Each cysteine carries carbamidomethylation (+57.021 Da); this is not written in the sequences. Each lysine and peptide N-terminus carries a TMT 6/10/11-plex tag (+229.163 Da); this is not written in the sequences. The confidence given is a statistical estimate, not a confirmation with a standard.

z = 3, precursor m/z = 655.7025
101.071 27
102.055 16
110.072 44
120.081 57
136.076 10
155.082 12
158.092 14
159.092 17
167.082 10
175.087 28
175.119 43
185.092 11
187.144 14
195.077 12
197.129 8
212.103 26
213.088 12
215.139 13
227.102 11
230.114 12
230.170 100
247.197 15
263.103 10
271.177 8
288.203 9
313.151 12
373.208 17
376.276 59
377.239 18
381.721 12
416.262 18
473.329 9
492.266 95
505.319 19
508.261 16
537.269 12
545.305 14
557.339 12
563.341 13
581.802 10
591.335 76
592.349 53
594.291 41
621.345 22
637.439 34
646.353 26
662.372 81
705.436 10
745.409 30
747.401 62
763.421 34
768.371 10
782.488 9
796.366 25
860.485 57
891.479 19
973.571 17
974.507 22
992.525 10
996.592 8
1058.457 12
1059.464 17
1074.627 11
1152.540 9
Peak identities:
| m/z | ion |
|---|---|
| 175.119 | y1 +R |
| 288.203 | y2 +L |
| 416.262 | y3 +Q |
| 545.305 | y4 +E |
| 646.353 | y5 +T |
| 747.401 | y6 +T |
| 860.485 | y7 +L |
| 973.571 | y8 +L |
| 1074.627 | y9 +T |
| 377.239 | b1 +F |
| 492.266 | b2 +D |
| 591.335 | b3 +V |
| 662.372 | b4 +A |
| 763.421 | b5 +T |
| 891.479 | b6 +Q |
| 992.525 | b7 +T |
| 158.092 | y1-NH3 |
| 271.177 | y2-NH3 |
| 745.409 | b5-H2O |
| 974.507 | b7-H2O |
| 563.341 | a3 |
| 187.144 | int TL-CO |
| 197.129 | int TL-H2O |
| 212.103 | int TQ-H2O |
| 215.139 | int TL |
| 230.114 | int TQ |
| 101.071 | imm Q |
| 102.055 | imm E |
| 120.081 | imm F |
| 230.170 | whole tag |
First choice: FDVATQTLLTTEQLR
Confidence in the match: 0.99
Mods: only the fixed ones
Calculated monoisotopic mass: 1964.0781 Da
Bond coverage: 14 of 14
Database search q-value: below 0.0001
Precursor neutral mass: 1964.086 Da
Stretches of unproven order: none

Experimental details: Organism of origin: Mus musculus. The sample: material: skeletal muscle. Proteins were proteolysed with trypsin. Instrument of acquisition: Q Exactive HF.